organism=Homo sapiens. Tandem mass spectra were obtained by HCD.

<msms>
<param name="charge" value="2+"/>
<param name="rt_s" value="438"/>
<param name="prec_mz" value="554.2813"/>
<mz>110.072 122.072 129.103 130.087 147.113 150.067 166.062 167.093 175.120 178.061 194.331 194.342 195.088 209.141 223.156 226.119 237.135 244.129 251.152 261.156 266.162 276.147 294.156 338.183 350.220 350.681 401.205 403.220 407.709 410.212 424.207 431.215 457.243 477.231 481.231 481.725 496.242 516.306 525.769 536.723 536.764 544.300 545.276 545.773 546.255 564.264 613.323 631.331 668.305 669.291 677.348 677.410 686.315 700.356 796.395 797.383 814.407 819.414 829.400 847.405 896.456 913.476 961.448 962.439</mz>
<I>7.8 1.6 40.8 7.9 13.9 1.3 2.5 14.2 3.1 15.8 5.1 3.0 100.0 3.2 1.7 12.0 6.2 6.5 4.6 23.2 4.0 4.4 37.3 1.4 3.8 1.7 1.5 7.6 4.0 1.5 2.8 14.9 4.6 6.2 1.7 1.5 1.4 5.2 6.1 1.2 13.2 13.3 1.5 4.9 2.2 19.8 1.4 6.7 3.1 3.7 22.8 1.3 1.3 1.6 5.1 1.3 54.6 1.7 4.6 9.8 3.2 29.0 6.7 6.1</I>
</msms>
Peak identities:
147.113,y(1)
261.156,y(2)
477.231,y(4)
564.264,y(5)
677.348,y(6)
814.407,y(7)
407.709,y(7)++
913.476,y(8)
457.243,y(8)++
525.769,y(9)++
195.088,b(2)
294.156,b(3)
431.215,b(4)
544.300,b(5)
631.331,b(6)
847.405,b(8)
424.207,b(8)++
961.448,b(9)
481.231,b(9)++
129.103,y(1)-H2O
130.087,y(1)-NH3
244.129,y(2)-NH3
546.255,y(5)-H2O
796.395,y(7)-H2O
797.383,y(7)-NH3
896.456,y(8)-NH3
276.147,b(3)-H2O
613.323,b(6)-H2O
700.356,b(7)-H2O
350.681,b(7)-H2O++
829.400,b(8)-H2O
167.093,a(2)
266.162,a(3)
403.220,a(4)
516.306,a(5)
819.414,a(8)
545.276,p-H2O++
545.773,p-NH3++
209.141,internal HV-CO
223.156,internal HL-CO
237.135,internal HV
251.152,internal HL
338.183,internal HLS
350.220,internal VHL
110.072,imm(H)
Proposed peptide: GHVHLSSENK - confident, 99%
Modifications: none
Elemental formula: C46H74N16O16
Explained intensity: 87%
Cleavages seen: 8 of 9
Protein: Complement C5 (C5, P01031)
Residues: 69-78
Taxon: Homo sapiens
Order not shown by the fragments: S7-E8